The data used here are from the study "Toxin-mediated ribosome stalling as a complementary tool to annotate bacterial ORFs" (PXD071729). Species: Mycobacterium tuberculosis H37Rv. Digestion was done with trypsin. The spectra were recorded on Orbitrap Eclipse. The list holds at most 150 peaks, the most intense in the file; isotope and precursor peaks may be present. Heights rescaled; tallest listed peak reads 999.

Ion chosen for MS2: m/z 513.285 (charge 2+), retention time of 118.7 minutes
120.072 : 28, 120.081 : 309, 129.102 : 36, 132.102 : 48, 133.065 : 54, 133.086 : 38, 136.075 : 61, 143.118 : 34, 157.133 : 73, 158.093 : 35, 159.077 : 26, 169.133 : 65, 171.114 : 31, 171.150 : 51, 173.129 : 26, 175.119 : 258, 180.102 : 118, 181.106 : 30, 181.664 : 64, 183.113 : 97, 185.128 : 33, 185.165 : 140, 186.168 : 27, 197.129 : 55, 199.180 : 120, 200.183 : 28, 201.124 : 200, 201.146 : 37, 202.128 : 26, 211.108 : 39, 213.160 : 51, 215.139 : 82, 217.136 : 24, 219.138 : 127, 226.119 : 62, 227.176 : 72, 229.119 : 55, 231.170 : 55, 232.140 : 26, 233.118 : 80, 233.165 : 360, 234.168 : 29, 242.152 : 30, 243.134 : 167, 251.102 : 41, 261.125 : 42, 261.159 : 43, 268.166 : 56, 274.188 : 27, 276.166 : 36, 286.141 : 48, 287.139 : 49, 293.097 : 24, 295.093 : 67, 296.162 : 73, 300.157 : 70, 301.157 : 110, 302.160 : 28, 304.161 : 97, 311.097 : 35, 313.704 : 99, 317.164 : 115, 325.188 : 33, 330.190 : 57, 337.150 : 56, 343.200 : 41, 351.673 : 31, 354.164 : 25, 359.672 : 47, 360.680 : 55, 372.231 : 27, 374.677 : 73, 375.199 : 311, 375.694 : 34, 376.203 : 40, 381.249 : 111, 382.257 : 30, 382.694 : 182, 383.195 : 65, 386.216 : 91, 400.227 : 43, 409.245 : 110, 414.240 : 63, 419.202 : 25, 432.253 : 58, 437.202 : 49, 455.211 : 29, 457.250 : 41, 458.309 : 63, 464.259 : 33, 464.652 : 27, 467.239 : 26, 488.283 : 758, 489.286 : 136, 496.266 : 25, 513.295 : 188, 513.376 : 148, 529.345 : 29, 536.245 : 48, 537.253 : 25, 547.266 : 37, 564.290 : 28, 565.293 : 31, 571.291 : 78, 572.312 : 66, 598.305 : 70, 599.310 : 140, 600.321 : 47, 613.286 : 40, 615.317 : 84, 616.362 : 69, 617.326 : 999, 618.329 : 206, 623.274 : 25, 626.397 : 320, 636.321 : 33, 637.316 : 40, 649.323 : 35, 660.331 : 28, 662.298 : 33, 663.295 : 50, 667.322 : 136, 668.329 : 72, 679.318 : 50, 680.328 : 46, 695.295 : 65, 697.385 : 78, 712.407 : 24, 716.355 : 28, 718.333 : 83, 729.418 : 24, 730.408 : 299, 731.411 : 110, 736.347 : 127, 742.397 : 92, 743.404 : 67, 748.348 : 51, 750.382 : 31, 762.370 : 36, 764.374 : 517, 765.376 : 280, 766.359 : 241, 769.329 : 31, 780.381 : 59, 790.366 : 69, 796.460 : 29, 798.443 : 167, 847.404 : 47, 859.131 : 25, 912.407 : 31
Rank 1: [Gln->pyro-Glu]-QALLELAER
Certainty: 99%
Monoisotopic mass: 1024.5553 Da
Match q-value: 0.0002
Protein: ATP synthase subunit b-delta (atpFH, P9WPV3)
Taxon: Mycobacterium tuberculosis
Order taken from the database: Q1-L3
Ions assigned: 175.119 y_1 | 304.161 y_2 | 375.199 y_3 | 488.283 y_4 | 617.326 y_5 | 730.408 y_6 | 296.162 b_3 | 409.245 b_4 | 158.093 y_1-NH3 | 599.310 y_5-H2O | 268.166 a_3 | 381.249 a_4 | 376.203 y_3+i | 489.286 y_4+i | 618.329 y_5+i | 731.411 y_6+i